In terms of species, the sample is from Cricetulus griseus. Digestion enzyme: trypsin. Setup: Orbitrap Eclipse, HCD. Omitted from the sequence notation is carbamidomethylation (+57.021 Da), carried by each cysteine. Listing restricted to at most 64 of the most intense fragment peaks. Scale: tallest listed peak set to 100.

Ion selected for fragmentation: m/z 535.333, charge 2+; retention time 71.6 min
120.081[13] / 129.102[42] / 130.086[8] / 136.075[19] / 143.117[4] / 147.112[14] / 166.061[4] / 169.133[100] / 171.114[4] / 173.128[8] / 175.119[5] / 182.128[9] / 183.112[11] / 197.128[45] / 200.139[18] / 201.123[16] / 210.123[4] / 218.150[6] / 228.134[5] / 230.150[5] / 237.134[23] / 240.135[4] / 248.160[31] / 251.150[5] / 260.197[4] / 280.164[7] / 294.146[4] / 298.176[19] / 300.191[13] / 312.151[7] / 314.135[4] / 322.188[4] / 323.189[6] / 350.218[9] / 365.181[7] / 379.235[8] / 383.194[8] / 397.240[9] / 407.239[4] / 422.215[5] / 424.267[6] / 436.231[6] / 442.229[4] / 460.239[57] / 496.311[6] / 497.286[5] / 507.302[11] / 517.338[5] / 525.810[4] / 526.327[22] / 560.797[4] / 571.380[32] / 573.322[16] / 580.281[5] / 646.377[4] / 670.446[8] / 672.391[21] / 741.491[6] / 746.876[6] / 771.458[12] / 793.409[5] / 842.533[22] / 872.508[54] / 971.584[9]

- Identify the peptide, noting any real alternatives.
  1) QVTAVPTLLK	99%

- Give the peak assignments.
  y(1)-H2O+: 129.102
y(1)-NH3+: 130.086
y(1)+: 147.112
a(2)+: 200.139
b(2)-H2O+: 210.123
b(2)+: 228.134
y(2)+: 260.197
b(3)-NH3+: 312.151
b(4)-NH3+: 383.194
prec-H2O++: 526.327
y(5)+: 571.380
y(6)+: 670.446
y(7)+: 741.491
y(8)+: 842.533

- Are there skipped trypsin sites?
  No site was missed.

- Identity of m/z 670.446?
  m/z 670.446 is labelled y(6)+, which refers to the last 6 residues (VPTLLK), charge 1+.

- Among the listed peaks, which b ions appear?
  b2.